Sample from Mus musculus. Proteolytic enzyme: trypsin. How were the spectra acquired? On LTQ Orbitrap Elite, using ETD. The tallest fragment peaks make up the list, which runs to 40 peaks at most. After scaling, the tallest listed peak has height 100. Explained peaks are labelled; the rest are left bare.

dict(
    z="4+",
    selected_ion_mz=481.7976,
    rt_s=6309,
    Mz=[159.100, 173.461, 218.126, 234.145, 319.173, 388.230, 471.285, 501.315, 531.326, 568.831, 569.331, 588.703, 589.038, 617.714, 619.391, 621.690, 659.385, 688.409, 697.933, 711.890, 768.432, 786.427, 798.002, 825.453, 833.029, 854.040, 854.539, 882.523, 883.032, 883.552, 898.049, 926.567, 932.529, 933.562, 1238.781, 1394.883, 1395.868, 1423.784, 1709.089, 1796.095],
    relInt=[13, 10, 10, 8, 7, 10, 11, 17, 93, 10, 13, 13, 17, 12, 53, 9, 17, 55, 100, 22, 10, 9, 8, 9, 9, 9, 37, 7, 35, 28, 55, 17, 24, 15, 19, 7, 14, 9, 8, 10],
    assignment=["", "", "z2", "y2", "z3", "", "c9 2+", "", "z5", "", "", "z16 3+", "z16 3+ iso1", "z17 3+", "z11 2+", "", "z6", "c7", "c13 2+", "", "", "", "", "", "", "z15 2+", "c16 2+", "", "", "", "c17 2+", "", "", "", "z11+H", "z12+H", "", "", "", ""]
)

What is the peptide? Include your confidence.
GSGIVTRRPLVLQLVTSK
P(correct): 99%

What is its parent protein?
Dynamin-3 (Dnm3, Q8BZ98), residues 60 to 77.

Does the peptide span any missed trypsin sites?
1, C-terminal to R7.

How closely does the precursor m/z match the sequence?
The mass error is -0.8 ppm, as the calculated m/z is 481.7980.